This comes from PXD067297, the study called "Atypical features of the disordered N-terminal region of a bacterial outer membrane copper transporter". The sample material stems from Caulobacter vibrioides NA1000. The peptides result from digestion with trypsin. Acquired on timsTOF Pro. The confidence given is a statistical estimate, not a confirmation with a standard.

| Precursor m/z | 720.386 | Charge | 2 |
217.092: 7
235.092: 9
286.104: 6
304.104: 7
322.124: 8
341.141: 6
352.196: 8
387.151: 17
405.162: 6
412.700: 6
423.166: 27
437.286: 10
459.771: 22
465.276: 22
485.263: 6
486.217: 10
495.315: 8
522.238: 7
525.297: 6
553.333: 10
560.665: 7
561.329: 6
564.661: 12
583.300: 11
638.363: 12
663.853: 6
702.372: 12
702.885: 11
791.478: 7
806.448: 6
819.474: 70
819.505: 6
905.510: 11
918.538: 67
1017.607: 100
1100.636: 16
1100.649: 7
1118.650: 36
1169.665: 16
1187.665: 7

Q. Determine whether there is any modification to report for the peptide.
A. No, there is none to report.

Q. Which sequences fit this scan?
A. ITHLPTGVVVTSSE (very high, 99%)

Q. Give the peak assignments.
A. 235.092 is y2 +SE | 322.124 is y3 +S | 423.166 is y4 +T | 522.238 is y5 +V | 663.853 is y13++ | 352.196 is b3 +ITH | 465.276 is b4 +L | 819.474 is b8 | 918.538 is b9 +V | 459.771 is b9++ | 1017.607 is b10 +V | 1118.650 is b11 +T | 405.162 is y4-H2O | 702.372 is y7-H2O | 1100.649 is b11-H2O | 1187.665 is b12-H2O | 437.286 is a4 | 791.478 is a8 | 553.333 is internal-PTGVVV

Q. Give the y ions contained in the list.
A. y2, y3, y4, y5 and y13.